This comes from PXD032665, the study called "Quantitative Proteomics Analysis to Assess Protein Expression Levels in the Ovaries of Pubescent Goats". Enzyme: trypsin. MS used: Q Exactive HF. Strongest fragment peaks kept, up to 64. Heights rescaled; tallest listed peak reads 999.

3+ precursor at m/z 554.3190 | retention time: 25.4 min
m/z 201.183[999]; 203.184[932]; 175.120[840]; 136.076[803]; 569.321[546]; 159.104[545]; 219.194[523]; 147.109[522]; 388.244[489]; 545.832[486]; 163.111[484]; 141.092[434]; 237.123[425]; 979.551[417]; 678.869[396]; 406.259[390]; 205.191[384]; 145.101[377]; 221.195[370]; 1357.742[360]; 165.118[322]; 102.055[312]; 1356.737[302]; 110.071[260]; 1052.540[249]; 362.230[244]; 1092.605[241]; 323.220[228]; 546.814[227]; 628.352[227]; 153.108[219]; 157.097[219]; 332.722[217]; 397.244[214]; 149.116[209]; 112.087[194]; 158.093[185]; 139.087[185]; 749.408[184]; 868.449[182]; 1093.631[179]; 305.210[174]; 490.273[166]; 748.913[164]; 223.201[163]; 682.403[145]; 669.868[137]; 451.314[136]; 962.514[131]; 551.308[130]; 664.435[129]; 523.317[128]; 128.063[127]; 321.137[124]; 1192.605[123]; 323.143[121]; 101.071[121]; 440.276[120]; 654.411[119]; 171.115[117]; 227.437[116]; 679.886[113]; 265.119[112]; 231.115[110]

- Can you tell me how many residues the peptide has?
  Length: 9 residues.

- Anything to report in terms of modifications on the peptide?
  Yes: an iTRAQ 8-plex tag on the N-terminus and an iTRAQ 8-plex tag on K8.

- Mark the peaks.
  175.120 (y1); 664.435 (y3); 332.722 (y3^2); 397.244 (y4^2); 979.551 (y6); 490.273 (y6^2); 1092.605 (y7); 546.814 (y7^2); 628.352 (y8^2); 406.259 (b1); 569.321 (b2); 682.403 (b3); 158.093 (y1-NH3); 388.244 (y4-H2O^2); 962.514 (y6-NH3); 551.308 (b2-H2O); 654.411 (a3); 102.055 (immonium E); 112.087 (immonium R-NH3); 136.076 (immonium Y); 305.210 (whole tag)

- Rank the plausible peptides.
  (itraq8)-TYLGEEGK(itraq8)R
How sure: secure, 99%

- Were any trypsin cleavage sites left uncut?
  Yes, 1; the enzyme did not cut after K8.

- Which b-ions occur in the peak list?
  b1, b2 and b3.

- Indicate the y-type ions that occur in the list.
  y1, y3, y4, y6, y7 and y8.